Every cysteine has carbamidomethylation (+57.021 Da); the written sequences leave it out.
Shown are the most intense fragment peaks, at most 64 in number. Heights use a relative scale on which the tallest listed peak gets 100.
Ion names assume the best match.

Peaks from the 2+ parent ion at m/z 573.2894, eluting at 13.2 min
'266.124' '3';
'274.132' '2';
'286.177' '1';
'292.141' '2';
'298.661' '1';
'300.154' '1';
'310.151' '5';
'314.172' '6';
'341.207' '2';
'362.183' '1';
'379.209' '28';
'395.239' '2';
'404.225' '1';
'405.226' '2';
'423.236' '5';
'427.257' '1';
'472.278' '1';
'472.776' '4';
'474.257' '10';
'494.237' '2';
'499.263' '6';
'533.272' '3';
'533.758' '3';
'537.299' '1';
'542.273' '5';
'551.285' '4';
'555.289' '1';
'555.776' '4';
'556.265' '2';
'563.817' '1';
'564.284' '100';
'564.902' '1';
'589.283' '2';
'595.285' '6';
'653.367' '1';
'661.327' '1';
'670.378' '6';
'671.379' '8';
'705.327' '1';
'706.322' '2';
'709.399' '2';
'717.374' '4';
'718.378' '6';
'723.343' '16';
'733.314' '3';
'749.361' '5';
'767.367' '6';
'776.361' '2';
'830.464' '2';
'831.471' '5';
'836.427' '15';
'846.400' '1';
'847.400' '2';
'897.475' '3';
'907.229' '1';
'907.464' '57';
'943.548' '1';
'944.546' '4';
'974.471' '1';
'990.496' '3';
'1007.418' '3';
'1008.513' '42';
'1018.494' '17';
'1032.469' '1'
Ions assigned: 379.209 is y3, 494.237 is y4, 595.285 is y5, 723.343 is y6, 836.427 is y7, 907.464 is y8, 1008.513 is y9, 310.151 is b3, 423.236 is b4, 767.367 is b7, 362.183 is y3-NH3, 705.327 is y6-H2O, 706.322 is y6-NH3, 990.496 is y9-H2O, 292.141 is b3-H2O, 405.226 is b4-H2O, 749.361 is b7-H2O, 395.239 is a4, 564.284 is parent-H2O++, 286.177 is internal TAI
Best match: HTAIQTDGFR
Confidence in the match: 0.99
Modifications: none; Monoisotopic mass: 1144.5625 Da; Cleavages seen: 7 of 9; Source protein: Cold-shock protein CspA (cspA, Q1DBV4); Protein positions: 31-40; Species: Myxococcus xanthus; Termini: one end was not made by the enzyme

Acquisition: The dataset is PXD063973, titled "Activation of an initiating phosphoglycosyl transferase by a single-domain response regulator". The sample analysed here came from Myxococcus xanthus DK 1622. Conditions of this sample: strain: DK1622 background; material: cells. The enzyme used for digestion was trypsin. The spectra come from Orbitrap Exploris 480, and fragmentation was by HCD.